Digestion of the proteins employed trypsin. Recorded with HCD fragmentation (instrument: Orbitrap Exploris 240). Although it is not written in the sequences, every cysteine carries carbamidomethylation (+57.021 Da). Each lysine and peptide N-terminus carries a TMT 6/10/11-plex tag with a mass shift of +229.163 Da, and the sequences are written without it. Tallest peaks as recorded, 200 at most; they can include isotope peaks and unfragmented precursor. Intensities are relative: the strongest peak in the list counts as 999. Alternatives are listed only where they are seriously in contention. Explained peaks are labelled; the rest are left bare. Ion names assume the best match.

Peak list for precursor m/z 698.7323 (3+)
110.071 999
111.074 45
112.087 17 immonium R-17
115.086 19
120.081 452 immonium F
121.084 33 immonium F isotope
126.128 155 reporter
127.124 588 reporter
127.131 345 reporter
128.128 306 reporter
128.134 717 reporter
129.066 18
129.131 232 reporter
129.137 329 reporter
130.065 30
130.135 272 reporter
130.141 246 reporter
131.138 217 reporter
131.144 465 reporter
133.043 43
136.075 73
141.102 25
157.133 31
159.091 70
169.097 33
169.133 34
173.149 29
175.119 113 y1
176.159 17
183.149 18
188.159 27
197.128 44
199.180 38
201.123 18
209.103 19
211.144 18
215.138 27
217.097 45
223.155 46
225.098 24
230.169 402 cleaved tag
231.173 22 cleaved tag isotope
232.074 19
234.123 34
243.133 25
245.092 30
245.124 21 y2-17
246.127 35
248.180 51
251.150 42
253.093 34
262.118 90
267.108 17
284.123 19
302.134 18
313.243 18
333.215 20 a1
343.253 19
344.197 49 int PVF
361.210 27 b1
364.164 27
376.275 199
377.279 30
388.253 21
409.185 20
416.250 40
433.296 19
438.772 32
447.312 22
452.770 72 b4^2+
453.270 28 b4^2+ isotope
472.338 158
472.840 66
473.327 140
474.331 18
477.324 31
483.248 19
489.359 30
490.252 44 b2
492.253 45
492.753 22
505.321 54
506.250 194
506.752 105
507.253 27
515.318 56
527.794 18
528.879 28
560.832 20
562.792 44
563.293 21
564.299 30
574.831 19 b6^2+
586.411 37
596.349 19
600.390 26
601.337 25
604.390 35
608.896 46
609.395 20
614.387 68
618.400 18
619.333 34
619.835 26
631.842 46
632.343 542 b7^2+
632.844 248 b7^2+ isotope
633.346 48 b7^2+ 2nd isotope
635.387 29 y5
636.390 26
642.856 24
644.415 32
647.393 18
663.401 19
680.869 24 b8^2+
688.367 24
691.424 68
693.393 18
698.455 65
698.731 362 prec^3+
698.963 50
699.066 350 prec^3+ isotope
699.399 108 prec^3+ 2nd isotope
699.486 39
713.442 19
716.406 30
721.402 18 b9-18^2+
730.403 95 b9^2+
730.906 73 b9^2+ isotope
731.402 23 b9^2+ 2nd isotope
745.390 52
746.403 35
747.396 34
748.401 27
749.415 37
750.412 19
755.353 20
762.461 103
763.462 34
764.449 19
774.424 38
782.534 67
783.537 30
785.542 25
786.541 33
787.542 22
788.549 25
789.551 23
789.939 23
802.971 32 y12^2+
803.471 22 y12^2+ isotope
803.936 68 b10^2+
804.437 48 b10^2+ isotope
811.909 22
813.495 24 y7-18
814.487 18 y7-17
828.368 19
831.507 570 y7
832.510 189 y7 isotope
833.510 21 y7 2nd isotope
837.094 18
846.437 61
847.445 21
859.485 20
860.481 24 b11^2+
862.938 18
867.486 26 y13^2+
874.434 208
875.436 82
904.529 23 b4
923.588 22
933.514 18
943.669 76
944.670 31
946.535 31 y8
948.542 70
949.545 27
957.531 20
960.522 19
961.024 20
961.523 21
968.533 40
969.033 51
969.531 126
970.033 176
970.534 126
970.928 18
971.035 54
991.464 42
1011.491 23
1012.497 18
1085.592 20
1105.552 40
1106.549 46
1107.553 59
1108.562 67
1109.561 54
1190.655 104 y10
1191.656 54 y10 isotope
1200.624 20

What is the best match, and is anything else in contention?
- MEGKPFDPVFILSR (prob. 99%)